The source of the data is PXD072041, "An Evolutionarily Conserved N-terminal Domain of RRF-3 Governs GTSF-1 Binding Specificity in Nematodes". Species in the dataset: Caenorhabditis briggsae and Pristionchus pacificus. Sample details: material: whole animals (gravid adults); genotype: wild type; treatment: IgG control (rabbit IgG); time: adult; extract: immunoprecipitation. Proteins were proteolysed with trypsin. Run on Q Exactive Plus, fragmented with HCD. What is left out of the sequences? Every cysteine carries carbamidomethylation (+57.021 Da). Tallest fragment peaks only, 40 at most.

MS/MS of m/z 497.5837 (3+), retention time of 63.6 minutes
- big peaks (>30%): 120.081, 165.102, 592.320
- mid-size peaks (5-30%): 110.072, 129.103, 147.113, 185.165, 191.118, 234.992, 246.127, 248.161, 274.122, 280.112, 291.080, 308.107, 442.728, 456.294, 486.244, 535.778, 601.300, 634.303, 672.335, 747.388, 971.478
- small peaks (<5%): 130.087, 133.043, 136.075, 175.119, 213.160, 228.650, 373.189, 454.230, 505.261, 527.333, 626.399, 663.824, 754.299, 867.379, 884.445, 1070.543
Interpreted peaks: 147.113 (y1); 248.161 (y2); 505.261 (y4); 634.303 (y5); 747.388 (y6); 884.445 (y7); 442.728 (y7 2+); 971.478 (y8); 486.244 (y8 2+); 1070.543 (y9); 535.778 (y9 2+); 592.320 (y10 2+); 672.335 (y11 2+); 308.107 (b2); 129.103 (y1-H2O); 130.087 (y1-NH3); 280.112 (a2); 185.165 (int IV-CO); 213.160 (int IV); 246.127 (int CI-CO); 274.122 (int CI); 373.189 (int CIV); 110.072 (H immonium); 120.081 (F immonium); 133.043 (C(cam) immonium)
Peptide: FCIVSHLEEQTK - 99%
Molecular formula: C65H103N17O21S
Mass error: +3.9 ppm
Bonds covered: 10 of 11
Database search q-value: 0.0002
Residues the ladder does not order: E9-Q10